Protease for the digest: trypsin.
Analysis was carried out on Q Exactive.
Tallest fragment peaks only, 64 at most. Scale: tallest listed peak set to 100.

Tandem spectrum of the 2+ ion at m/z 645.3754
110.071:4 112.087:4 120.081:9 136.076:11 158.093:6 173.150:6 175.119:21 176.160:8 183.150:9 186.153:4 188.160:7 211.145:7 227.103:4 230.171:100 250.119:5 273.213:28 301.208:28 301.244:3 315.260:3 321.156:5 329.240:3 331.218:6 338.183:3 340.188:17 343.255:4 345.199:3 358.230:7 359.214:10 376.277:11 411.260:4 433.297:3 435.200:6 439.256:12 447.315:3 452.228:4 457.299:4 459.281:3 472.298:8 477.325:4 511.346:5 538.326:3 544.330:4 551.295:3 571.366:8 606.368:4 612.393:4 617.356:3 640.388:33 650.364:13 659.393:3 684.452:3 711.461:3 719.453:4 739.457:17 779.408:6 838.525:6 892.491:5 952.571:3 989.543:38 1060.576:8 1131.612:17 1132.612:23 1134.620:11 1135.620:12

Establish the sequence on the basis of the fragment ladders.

Neutral mass 1288.736 Da (precursor m/z 645.3754, 2+).

The y ladder begins at 19.018 (water plus a proton) and is read from the C-terminus:
y1 175.119: +156.101 = R
y2 338.183: +163.064 = Y
y3 452.228: +114.045 = N
y4 551.295: +99.067 = V
y5 650.364: +99.069 = V
y6 779.408: +129.044 = E
y7 892.491: +113.083 = L/I
y8 989.543: +97.052 = P
Delta mass, final y ion to intact peptide (MH+): 300.20 = A with the terminal +229.16

From a start of one proton (1.007), the b ions read from the N-terminal end:
b1 301.208: +300.201 = A with the terminal +229.16
b3 511.346: +210.138 = tentatively L/I + P, order unknown
b4 640.388: +129.042 = E
b5 739.457: +99.069 = V
b6 838.525: +99.068 = V
b7 952.571: +114.046 = N
Gap from the last b ion to MH+ - H2O: 319.16 = tentatively R + Y, order unknown

The match is [TMT6plex]-APLEVVNYR (calculated mass 1288.734 Da). The steps do not tell L from I, so the letters chosen there are not shown by the ladders.

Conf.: very high
Matched peaks:
- y1 +R, 175.119
- y2 +Y, 338.183
- y3 +N, 452.228
- y4 +V, 551.295
- y5 +V, 650.364
- y6 +E, 779.408
- y7 +L, 892.491
- y8 +P, 989.543
- b1 +[TMT6plex]-A, 301.208
- b3 +PL, 511.346
- b4 +E, 640.388
- b5 +V, 739.457
- b6 +V, 838.525
- b7 +N, 952.571
- y1-NH3, 158.093
- y2-NH3, 321.156
- y3-NH3, 435.200
- a1, 273.213
- a4, 612.393
- a5, 711.461
- PLE internal, 340.188
- PLEV internal, 439.256
- PLEVV internal, 538.326
- Imm-R-NH3, 112.087
- Imm-Y, 136.076
- cleaved tag, 230.171